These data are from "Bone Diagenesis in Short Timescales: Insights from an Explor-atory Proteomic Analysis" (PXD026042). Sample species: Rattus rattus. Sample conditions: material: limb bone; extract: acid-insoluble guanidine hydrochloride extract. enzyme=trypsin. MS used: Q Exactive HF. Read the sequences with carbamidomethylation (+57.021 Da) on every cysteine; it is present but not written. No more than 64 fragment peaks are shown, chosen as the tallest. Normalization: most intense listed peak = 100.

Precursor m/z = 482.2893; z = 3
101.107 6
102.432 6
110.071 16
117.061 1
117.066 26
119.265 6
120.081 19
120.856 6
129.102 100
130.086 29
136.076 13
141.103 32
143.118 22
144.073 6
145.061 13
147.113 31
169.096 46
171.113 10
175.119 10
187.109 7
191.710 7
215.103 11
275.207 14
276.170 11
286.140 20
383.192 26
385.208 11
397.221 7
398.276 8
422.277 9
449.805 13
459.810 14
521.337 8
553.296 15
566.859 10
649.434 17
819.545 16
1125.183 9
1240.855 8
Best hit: GSPAVDVAVKVFKK - almost certain, 99%
Chemical formula: C67H113N17O18; Theoretical neutral mass: 1443.8449 Da; Error: +0.8 ppm; Intensity explained: 60%; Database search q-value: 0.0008; From protein: Transthyretin (Ttr, P02767); Location: 42-55; Observed mass: 1443.846 Da; Residues whose order the peaks leave open: G1-S2, P3-A4, V5-D6, A8-V9, K10-V11
Peak annotations: {"101.107": "imm K", "117.066": "a2+", "120.081": "imm F", "129.102": "y1-H2O+", "130.086": "y1-NH3+", "145.061": "b2+", "147.113": "y1+", "275.207": "y2+", "286.140": "internal-AVD", "383.192": "internal-PAVD", "385.208": "internal-AVDV", "398.276": "internal-VAVK", "422.277": "y3+", "459.810": "y8++", "553.296": "internal-PAVDVA", "566.859": "y10++", "649.434": "y5+", "819.545": "y7+"}